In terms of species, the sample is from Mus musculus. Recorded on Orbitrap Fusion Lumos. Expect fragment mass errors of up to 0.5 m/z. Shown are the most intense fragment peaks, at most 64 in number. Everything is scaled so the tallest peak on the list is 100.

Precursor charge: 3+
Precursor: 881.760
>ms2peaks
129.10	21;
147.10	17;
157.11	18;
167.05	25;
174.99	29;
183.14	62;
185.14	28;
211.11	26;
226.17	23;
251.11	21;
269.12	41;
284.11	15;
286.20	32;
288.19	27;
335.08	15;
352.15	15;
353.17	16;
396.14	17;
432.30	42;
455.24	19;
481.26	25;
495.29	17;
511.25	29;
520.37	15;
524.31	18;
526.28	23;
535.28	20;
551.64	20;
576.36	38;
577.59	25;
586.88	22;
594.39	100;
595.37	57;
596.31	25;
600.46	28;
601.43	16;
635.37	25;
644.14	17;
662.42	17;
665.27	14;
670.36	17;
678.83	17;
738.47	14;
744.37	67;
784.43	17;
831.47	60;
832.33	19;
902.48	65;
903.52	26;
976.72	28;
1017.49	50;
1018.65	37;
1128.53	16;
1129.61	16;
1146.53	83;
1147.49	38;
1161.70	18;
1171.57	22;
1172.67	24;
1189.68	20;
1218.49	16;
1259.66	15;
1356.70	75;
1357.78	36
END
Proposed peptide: ERPKT(+79.97)PPSNLSPIEDASPTEELR (80%) / ERPKTPPS(+79.97)NLSPIEDASPTEELR (15%)
These differ only in where the modification sits.
From protein: Protein piccolo (Pclo, Q9QYX7); Precursor neutral mass: 2642.258 Da
Ion assignments for the leading candidate: y1-H2O = 157.11, y1 = 174.99, b2-NH3 = 269.12, b2 = 286.20, y2 = 288.19, b9-H3PO4++ = 495.29, b4 = 511.25, b5-H3PO4 = 594.39, b11-H2O++ = 635.37, b12-H3PO4++ or b11++ = 644.14, y12++ = 678.83, y6 = 744.37, y7 = 831.47, y7 isotope = 832.33, y8 = 902.48, y8 isotope = 903.52, y18++ = 976.72, y9 = 1017.49, y9 isotope = 1018.65, y10-H2O = 1128.53, y10 = 1146.53, y10 isotope = 1147.49, b11-H3PO4 = 1189.68, y11 = 1259.66, y12 = 1356.70, y12 isotope = 1357.78